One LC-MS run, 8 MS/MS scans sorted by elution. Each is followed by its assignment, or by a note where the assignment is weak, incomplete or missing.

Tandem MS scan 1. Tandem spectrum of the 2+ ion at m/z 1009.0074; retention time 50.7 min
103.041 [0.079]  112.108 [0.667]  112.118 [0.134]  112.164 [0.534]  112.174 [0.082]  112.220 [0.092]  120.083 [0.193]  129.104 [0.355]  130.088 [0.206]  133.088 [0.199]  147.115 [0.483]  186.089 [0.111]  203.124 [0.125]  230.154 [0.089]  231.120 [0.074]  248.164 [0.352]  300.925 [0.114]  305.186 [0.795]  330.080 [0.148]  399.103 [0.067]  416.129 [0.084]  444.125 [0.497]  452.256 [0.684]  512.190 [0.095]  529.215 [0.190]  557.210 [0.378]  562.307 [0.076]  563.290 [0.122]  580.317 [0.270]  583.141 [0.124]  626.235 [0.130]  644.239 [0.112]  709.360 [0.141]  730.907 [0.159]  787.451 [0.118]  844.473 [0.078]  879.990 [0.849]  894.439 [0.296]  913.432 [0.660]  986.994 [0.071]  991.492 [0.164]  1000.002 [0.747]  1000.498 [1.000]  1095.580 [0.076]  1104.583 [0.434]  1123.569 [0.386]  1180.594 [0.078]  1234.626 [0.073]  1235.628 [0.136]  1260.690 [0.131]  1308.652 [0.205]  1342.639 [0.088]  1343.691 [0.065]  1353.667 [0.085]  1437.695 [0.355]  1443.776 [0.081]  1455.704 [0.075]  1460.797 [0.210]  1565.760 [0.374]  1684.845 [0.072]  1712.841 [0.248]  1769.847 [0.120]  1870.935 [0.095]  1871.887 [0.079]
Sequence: C[Pyro-carbamidomethyl]DANISLRPIGQEQFGTK (75%)
Fragment ions: 147.115 = y1 | 248.164 = y2 | 305.186 = y3 | 452.256 = y4 | 580.317 = y5 | 709.360 = y6 | 894.439 = y8 | 1104.583 = y10 | 1260.690 = y11 | 1460.797 = y13 | 730.907 = y13(2+) | 787.451 = y14(2+) | 844.473 = y15(2+) | 879.990 = y16(2+) | 330.080 = b3 | 444.125 = b4 | 557.210 = b5 | 644.239 = b6 | 913.432 = b8 | 1123.569 = b10 | 1180.594 = b11 | 1308.652 = b12 | 1437.695 = b13 | 1565.760 = b14 | 1712.841 = b15 | 1769.847 = b16 | 129.104 = y1-H2O | 130.088 = y1-NH3 | 230.154 = y2-H2O | 562.307 = y5-H2O | 563.290 = y5-NH3 | 1443.776 = y13-NH3 | 626.235 = b6-H2O | 416.129 = a4 | 529.215 = a5 | 1095.580 = a10 | 1684.845 = a15 | 1000.002 = p-H2O(2+) | 1000.498 = p-NH3(2+) | 186.089 = int. AN | 120.083 = immonium F

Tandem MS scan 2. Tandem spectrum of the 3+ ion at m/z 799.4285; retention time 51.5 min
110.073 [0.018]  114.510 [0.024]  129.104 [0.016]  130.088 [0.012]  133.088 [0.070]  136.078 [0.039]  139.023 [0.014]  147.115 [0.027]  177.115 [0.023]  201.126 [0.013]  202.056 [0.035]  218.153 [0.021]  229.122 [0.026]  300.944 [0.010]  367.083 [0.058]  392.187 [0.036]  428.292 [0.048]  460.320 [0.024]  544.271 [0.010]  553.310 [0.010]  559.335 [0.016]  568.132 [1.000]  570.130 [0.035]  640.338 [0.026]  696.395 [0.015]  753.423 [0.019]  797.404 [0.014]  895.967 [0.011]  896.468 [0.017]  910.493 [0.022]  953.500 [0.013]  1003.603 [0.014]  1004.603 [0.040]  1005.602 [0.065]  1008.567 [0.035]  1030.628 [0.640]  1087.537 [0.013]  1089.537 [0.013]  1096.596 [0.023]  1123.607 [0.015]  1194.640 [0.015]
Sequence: IDYIVHQM[Oxidation]ALAGLEQHMPLAK at M+2 (85%)
Elemental formula: C107H172N28O30S2
Monoisotopic mass: 2393.2236 Da
Order not fixed by the main ion series: I1-D2, I4-V5, H6-A9, G12-L13, E14-Q15, P18-L19
Fragment ions: 147.115 = y1 | 218.153 = y2 | 428.292 = y4 | 559.335 = y5 | 696.395 = y6 | 953.500 = y8 | 1123.607 = y10 | 1194.640 = y11 | 895.967 = y16(2+) | 229.122 = b2 | 392.187 = b3 | 1087.537 = b9 | 544.271 = b9(2+) | 129.104 = y1-H2O | 130.088 = y1-NH3 | 201.126 = a2 | 110.073 = immonium H | 136.078 = immonium Y | 896.468 = y16(2+) iso1

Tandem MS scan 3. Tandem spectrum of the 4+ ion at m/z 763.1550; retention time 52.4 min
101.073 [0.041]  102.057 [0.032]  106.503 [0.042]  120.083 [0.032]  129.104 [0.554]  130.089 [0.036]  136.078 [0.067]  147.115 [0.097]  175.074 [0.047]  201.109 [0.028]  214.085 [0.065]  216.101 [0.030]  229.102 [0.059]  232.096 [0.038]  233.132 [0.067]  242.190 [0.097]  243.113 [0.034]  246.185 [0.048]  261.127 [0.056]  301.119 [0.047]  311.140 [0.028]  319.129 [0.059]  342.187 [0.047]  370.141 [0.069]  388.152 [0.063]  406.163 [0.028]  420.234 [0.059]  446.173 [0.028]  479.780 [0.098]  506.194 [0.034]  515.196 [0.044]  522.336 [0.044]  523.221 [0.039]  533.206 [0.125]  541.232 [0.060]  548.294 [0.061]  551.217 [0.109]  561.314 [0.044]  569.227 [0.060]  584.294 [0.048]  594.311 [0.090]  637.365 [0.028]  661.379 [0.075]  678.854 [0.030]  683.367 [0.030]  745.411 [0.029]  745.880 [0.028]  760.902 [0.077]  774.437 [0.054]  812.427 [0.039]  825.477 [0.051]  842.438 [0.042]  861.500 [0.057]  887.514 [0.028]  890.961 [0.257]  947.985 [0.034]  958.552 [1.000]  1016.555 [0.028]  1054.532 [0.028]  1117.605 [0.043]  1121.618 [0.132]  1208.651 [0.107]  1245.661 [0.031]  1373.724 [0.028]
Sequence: IKPMINQVETNPYFQQTELHDYLVK at M+1 (99%)
Elemental formula: C139H214N34O41S
Monoisotopic mass: 3047.5426 Da
Order not fixed by the main ion series: I1-K2, P3-Q7, V8-T10, L19-H20, Y22-L23
Fragment ions: 147.115 = y1 | 246.185 = y2 | 522.336 = y4 | 637.365 = y5 | 887.514 = y7 | 1016.555 = y8 | 1117.605 = y9 | 1245.661 = y10 | 1373.724 = y11 | 760.902 = y12(2+) | 842.438 = y13(2+) | 890.961 = y14(2+) | 594.311 = y14(3+) | 947.985 = y15(2+) | 242.190 = b2 | 825.477 = b7 | 683.367 = b12(2+) | 129.104 = y1-H2O | 130.089 = y1-NH3 | 678.854 = y11-NH3(2+) | 342.187 = int. PMI | 584.294 = int. PMINQ | 101.073 = immonium Q | 102.057 = immonium E | 120.083 = immonium F | 136.078 = immonium Y

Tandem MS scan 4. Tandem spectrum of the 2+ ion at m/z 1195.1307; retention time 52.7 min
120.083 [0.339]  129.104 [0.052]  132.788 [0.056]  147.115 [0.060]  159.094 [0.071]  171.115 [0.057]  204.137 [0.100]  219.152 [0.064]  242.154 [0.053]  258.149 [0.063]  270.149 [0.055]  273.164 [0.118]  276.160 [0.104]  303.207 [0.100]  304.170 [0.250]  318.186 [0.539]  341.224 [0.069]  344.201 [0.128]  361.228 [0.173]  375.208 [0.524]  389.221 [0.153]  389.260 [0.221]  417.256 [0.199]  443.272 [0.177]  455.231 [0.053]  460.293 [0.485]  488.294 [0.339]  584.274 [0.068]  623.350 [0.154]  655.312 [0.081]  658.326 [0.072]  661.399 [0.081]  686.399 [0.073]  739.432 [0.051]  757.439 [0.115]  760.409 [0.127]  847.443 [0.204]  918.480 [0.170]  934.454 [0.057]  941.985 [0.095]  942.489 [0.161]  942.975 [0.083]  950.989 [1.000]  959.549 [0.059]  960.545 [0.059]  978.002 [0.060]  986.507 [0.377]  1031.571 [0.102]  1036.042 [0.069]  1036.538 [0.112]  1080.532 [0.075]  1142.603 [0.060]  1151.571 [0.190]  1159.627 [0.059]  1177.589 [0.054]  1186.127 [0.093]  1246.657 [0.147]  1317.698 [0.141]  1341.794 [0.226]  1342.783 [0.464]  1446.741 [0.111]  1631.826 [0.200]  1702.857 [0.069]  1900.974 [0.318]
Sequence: LGFVAPTAGQEASQLASHYAIEK at M+1 (99%)
Elemental formula: C107H166N28O34
Monoisotopic mass: 2387.2121 Da
Order not fixed by the main ion series: L1-G2, P6-T7, G9-Q10, Y19-I21
Fragment ions: 147.115 = y1 | 276.160 = y2 | 623.350 = y5 | 760.409 = y6 | 847.443 = y7 | 918.480 = y8 | 1031.571 = y9 | 1159.627 = y10 | 1246.657 = y11 | 1317.698 = y12 | 1446.741 = y13 | 1631.826 = y15 | 1702.857 = y16 | 1900.974 = y18 | 950.989 = y18(2+) | 986.507 = y19(2+) | 1036.042 = y20(2+) | 171.115 = b2 | 318.186 = b3 | 417.256 = b4 | 488.294 = b5 | 686.399 = b7 | 757.439 = b8 | 1142.603 = b12 | 129.104 = y1-H2O | 258.149 = y2-H2O | 941.985 = y18-H2O(2+) | 978.002 = y19-NH3(2+) | 739.432 = b8-H2O | 389.260 = a4 | 1186.127 = p-NH3(2+) | 242.154 = int. QL | 270.149 = int. APT | 304.170 = int. GFV | 375.208 = int. GFVA | 455.231 = int. PTAGQ | 584.274 = int. PTAGQE | 120.083 = immonium F | 942.489 = y18-H2O(2+) iso1 | 1036.538 = y20(2+) iso1

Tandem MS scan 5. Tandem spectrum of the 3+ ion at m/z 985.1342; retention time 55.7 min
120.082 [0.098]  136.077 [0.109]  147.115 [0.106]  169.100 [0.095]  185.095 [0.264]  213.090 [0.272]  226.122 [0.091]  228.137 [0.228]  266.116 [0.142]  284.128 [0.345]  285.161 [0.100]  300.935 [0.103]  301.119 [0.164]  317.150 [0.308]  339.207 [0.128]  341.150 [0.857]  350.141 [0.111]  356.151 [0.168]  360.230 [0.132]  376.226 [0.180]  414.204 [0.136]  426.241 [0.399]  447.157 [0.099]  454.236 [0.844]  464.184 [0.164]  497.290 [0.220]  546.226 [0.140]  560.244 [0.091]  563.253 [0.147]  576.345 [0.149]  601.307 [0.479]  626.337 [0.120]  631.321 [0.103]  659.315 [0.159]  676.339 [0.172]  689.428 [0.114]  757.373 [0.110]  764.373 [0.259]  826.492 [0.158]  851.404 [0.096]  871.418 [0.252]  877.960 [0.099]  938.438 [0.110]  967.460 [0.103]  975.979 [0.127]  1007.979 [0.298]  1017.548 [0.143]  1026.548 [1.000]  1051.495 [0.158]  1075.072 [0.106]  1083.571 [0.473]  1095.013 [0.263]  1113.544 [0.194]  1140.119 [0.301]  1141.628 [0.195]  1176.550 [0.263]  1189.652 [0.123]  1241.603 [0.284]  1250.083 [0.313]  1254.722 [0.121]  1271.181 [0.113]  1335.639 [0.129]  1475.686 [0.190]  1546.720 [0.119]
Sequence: DPAGLFYSSPEELASM[Oxidation]GAEINMEHNVK at M+1 (99%)
Elemental formula: C127H194N32O45S2
Monoisotopic mass: 2951.3317 Da
Order not fixed by the main ion series: D1-P2, P10-L13, S15-M16, G17-A18, E19-I20, N25-V26
Fragment ions: 147.115 = y1 | 360.230 = y3 | 497.290 = y4 | 626.337 = y5 | 757.373 = y6 | 871.418 = y7 | 1113.544 = y9 | 1241.603 = y11 | 1475.686 = y13 | 1546.720 = y14 | 1007.979 = y18(2+) | 1051.495 = y19(2+) | 1095.013 = y20(2+) | 1176.550 = y21(2+) | 1250.083 = y22(2+) | 213.090 = b2 | 284.128 = b3 | 341.150 = b4 | 454.236 = b5 | 601.307 = b6 | 764.373 = b7 | 851.404 = b8 | 938.438 = b9 | 975.979 = y18-CH4SO(2+) | 266.116 = b3-H2O | 185.095 = a2 | 426.241 = a5 | 169.100 = int. PA | 226.122 = int. PAG | 228.137 = int. IN | 339.207 = int. PAGL | 356.151 = int. PEE | 120.082 = immonium F | 136.077 = immonium Y

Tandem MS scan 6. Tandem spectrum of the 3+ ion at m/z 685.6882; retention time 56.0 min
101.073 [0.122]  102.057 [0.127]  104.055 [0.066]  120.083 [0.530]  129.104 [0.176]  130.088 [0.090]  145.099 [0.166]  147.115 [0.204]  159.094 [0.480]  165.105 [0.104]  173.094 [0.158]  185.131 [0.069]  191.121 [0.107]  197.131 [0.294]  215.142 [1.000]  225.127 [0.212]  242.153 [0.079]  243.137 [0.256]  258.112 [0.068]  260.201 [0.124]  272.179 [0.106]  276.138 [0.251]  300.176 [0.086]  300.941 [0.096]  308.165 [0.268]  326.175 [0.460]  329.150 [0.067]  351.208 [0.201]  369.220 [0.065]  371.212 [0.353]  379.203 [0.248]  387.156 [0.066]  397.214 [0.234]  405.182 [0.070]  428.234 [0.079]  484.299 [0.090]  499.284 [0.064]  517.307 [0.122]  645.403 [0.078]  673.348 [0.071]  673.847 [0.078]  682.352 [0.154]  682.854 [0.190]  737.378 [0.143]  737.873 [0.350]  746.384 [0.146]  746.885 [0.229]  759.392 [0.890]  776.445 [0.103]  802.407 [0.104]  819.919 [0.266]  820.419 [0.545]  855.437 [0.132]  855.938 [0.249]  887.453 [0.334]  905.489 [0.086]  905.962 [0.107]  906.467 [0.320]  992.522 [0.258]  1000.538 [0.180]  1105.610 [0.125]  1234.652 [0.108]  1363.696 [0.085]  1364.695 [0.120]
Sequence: ELTAFQEELSEMKEQLK at M+2 (99%)
Elemental formula: C89H145N21O32S
Monoisotopic mass: 2052.0085 Da
Order not fixed by the main ion series: E1-L2, E14-Q15
Fragment ions: 147.115 = y1 | 260.201 = y2 | 517.307 = y4 | 645.403 = y5 | 776.445 = y6 | 905.489 = y7 | 992.522 = y8 | 1105.610 = y9 | 1234.652 = y10 | 1363.696 = y11 | 682.352 = y11(2+) | 746.384 = y12(2+) | 819.919 = y13(2+) | 855.437 = y14(2+) | 905.962 = y15(2+) | 243.137 = b2 | 129.104 = y1-H2O | 130.088 = y1-NH3 | 673.348 = y11-H2O(2+) | 737.378 = y12-H2O(2+) | 737.873 = y12-NH3(2+) | 225.127 = b2-H2O | 326.175 = b3-H2O | 397.214 = b4-H2O | 102.057 = a1 | 215.142 = a2 | 145.099 = int. TA-CO | 173.094 = int. TA | 242.153 = int. QL | 258.112 = int. QE | 276.138 = int. FQ | 387.156 = int. QEE | 405.182 = int. FQE | 101.073 = immonium Q | 104.055 = immonium M | 120.083 = immonium F | 673.847 = y11-H2O(2+) iso1 | 682.854 = y11(2+) iso1 | 746.885 = y12(2+) iso1 | 820.419 = y13(2+) iso1 | 855.938 = y14(2+) iso1 | 906.467 = y15(2+) iso1 | 1364.695 = y11 iso1

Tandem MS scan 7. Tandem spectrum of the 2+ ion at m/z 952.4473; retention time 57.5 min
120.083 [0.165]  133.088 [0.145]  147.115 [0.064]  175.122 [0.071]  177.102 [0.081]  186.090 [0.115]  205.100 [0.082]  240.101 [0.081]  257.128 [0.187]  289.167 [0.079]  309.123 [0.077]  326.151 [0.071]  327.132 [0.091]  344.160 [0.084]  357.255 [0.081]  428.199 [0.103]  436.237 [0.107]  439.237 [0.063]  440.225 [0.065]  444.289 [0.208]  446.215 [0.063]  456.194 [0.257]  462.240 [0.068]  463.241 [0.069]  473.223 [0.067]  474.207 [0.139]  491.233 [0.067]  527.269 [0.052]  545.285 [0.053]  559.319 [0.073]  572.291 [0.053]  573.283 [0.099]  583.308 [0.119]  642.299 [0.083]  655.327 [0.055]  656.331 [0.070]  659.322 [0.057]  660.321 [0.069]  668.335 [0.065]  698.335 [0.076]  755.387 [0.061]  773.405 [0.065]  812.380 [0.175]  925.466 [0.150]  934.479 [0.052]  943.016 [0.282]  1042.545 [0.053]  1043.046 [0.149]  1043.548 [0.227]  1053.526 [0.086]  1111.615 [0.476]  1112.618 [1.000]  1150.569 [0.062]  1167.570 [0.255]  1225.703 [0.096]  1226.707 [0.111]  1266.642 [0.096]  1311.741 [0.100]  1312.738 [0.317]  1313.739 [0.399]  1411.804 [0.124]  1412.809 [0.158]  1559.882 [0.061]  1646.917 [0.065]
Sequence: GFSTDEVNQLNDFFNR at M+1 (99%)
Elemental formula: C83H119N23O29
Monoisotopic mass: 1901.8544 Da
Order not fixed by the main ion series: G1-F2, S3-E6
Fragment ions: 175.122 = y1 | 289.167 = y2 | 436.237 = y3 | 583.308 = y4 | 698.335 = y5 | 812.380 = y6 | 925.466 = y7 | 1053.526 = y8 | 527.269 = y8(2+) | 1167.570 = y9 | 1266.642 = y10 | 205.100 = b2 | 177.102 = a2 | 120.083 = immonium F

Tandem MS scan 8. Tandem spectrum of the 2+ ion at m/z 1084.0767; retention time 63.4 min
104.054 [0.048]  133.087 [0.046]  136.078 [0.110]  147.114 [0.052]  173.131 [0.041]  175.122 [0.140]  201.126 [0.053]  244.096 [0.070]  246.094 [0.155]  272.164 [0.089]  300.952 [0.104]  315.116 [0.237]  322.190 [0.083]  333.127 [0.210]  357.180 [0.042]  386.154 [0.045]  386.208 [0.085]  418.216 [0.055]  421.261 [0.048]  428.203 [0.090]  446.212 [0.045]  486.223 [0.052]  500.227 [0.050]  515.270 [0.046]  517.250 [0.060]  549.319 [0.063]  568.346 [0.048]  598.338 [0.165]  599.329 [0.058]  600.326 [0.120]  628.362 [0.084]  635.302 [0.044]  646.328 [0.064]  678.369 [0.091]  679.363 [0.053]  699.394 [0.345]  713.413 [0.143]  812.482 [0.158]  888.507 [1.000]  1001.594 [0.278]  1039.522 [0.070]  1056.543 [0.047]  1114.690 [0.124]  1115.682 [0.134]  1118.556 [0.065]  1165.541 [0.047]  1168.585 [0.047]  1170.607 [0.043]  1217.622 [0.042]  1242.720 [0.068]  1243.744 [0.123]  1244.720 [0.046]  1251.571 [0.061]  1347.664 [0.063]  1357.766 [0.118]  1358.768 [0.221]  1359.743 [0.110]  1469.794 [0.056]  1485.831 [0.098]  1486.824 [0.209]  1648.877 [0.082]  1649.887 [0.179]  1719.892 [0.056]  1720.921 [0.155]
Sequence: MNSIAYQ[Deamidated]DQILPIEQVFR at M+1 (30%) or MNSIAYQDQILPIEQVFR at M+2 (25%) or MNSIAYQDQLLPIEQVFR at M+2 (25%) or MNSIAYQDQ[Deamidated]ILPIEQVFR at M+1 (5%)
Fragment ions (first sequence): 175.122 = y1 | 322.190 = y2 | 421.261 = y3 | 549.319 = y4 | 678.369 = y5 | 888.507 = y7 | 1001.594 = y8 | 1357.766 = y11 | 1486.824 = y12 | 1649.887 = y13 | 1720.921 = y14 | 246.094 = b2 | 333.127 = b3 | 446.212 = b4 | 517.250 = b5 | 1165.541 = b10 | 1469.794 = y12-NH3 | 315.116 = b3-H2O | 428.203 = b4-H2O | 500.227 = b5-NH3 | 418.216 = a4 | 173.131 = int. SI-CO | 201.126 = int. SI | 244.096 = int. DQ | 272.164 = int. SIA | 357.180 = int. DQI | 386.208 = int. NSIA | 486.223 = int. Q[Deamidated]DQI | 104.054 = immonium M | 136.078 = immonium Y | 1358.768 = y11 iso1

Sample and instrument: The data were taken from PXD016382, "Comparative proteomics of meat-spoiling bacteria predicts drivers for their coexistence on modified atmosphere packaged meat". Conditions of this sample: material: bacterial cells; medium: meat simulation medium; time: exponential growth phase. Protein digestion was performed with trypsin. The mass spectrometer used was Q Exactive HF-X, with HCD as the fragmentation method.